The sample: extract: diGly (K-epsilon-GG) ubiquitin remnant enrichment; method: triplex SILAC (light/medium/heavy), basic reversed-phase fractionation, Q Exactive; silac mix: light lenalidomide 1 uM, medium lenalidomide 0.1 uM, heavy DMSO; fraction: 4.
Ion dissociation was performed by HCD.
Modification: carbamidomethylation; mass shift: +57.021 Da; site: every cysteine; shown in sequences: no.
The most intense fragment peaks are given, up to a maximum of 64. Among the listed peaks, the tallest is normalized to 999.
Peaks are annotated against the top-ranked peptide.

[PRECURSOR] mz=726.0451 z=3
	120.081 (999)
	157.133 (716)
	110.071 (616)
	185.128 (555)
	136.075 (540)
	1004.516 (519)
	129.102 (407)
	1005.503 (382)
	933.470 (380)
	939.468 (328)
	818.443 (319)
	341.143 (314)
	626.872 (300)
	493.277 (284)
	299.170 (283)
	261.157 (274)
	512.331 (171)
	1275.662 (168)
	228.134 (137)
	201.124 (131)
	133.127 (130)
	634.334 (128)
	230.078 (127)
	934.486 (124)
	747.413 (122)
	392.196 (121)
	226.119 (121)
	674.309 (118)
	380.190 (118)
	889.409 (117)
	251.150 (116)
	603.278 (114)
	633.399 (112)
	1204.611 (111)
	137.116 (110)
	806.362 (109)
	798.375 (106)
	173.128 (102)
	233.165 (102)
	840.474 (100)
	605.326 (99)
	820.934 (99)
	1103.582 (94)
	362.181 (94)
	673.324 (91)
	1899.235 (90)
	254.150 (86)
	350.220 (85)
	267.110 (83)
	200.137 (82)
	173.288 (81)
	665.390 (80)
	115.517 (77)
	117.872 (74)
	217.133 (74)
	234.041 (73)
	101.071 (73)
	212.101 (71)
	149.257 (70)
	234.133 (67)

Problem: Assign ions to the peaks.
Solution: 261.157 y2 +KN, 634.334 y5 +KMN, 747.413 y6 +L, 818.443 y7 +A, 933.470 y8 +D, 1004.516 y9 +A, 1103.582 y10 +V, 1275.662 y12 +AT, 939.468 y17++, 185.128 b2 +AL, 299.170 b3 +N, 157.133 a2, 341.143 PQD internal, 603.278 PQDYV internal, 674.309 PQDYVA internal, 101.071 immonium Q, 136.075 immonium Y

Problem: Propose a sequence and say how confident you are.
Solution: {"ALNPQDYVATVADALKMNKN": "probable"}

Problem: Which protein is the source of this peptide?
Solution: Solute carrier family 12 member 9 (SLC12A9, Q9BXP2), residues 677 to 696.